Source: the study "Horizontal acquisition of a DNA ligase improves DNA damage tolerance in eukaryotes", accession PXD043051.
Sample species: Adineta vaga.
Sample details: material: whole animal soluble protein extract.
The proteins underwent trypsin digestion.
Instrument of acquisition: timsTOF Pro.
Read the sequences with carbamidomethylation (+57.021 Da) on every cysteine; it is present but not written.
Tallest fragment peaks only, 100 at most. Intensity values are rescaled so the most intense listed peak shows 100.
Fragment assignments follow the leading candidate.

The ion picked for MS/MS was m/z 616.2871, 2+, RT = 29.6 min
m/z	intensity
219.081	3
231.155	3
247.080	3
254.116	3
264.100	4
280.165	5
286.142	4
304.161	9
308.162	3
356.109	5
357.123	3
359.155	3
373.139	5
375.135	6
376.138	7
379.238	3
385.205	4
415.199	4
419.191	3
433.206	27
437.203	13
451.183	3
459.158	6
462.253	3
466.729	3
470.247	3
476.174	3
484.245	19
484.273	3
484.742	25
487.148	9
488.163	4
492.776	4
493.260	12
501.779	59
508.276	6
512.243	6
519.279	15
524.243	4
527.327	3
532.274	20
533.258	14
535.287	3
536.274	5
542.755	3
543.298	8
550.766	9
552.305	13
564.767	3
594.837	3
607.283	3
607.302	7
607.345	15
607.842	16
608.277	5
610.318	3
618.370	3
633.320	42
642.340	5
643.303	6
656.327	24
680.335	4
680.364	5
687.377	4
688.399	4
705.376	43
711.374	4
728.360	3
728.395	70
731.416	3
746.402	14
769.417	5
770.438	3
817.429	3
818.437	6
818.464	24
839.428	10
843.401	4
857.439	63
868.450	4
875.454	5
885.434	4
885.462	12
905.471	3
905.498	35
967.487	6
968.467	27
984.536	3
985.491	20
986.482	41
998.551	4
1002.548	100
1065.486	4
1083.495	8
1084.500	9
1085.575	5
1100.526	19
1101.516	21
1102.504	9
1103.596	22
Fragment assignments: 304.161 is y2 +ER | 433.206 is y3 +E | 532.274 is y4 +V | 633.320 is y5 +T | 746.402 is y6 +L | 857.439 is y7 +E(-18.01) | 985.491 is y8 +Q | 493.260 is y8^2 | 1100.526 is y9 +D | 550.766 is y9^2 | 375.135 is b3 +MDQ | 415.199 is y3-H2O | 308.162 is y5-H2O^2 | 728.395 is y6-H2O | 839.428 is y7-H2O | 967.487 is y8-H2O | 968.467 is y8-NH3 | 484.245 is y8-H2O^2 | 484.742 is y8-NH3^2 | 1083.495 is y9-NH3 | 357.123 is b3-H2O | 219.081 is a2 | 607.283 is p-H2O^2 | 1084.500 is y9-NH3 isotope
Likeliest peptide: MDQE(-18.01)LTVEER
Estimated confidence: outside chance, 20%
Alternative assignments: MDQELT(-18.01)VEER [outside chance, 20%]; other [uncertain, 60%]
Precursor neutral mass: 1230.560 Da